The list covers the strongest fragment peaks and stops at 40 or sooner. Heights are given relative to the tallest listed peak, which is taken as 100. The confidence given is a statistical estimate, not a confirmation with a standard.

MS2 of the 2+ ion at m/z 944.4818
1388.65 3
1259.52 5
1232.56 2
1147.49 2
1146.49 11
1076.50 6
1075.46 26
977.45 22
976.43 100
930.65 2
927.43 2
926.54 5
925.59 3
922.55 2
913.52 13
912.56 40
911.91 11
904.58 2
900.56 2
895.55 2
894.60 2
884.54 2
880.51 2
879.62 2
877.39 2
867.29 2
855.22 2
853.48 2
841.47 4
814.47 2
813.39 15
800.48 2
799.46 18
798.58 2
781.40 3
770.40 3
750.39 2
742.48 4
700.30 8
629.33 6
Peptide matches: {"IAAMIELAVPEDELM(+15.99)AR": "90%"}
Precursor mass error: +0.5 ppm; Share of listed intensity explained: 76%; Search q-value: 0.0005; Order not fixed by the main ion series: I1-I5, P10-E11, D12-R17
Fragment matches: y8 976.43, b9 912.56, y9 1075.46, y8 isotope 977.45, b8 813.39, b9 isotope 913.52, y10 1146.49, y9 isotope 1076.50, b6 629.33, y11 1259.52, b7 742.48, y12 1388.65, b8 isotope 814.47, y10 isotope 1147.49, a9 884.54, y6 750.39, b9-H2O 894.60

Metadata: Digestion of the proteins employed trypsin. Fragmentation: CID; instrument: LTQ Orbitrap Velos. MS2 resolution: low (0.5 m/z tolerance).